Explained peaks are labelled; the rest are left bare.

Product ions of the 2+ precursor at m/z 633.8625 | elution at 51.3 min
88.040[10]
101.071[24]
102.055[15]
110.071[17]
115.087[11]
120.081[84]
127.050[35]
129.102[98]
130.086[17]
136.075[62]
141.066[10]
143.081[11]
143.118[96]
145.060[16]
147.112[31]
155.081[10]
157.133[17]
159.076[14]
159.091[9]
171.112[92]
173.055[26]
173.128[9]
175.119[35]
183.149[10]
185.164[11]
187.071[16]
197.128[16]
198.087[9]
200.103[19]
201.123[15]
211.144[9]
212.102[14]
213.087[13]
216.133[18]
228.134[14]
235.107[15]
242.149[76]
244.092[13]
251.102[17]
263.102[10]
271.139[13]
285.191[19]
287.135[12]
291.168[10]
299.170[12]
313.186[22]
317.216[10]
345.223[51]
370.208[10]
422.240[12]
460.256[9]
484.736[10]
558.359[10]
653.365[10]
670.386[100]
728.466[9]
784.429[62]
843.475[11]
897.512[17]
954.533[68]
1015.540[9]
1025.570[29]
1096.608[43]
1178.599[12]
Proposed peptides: no reliable match
Measured neutral mass: 1265.710 Da

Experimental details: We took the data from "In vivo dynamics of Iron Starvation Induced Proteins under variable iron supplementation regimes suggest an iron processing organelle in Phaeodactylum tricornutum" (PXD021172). The sample under study is from Phaeodactylum tricornutum. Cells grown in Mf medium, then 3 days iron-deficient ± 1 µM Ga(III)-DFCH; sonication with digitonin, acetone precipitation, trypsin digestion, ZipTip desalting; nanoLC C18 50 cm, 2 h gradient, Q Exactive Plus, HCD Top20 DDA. Recorded for this sample: material: cells. Proteolysis was carried out with trypsin. What were the spectra measured on? Q Exactive Plus.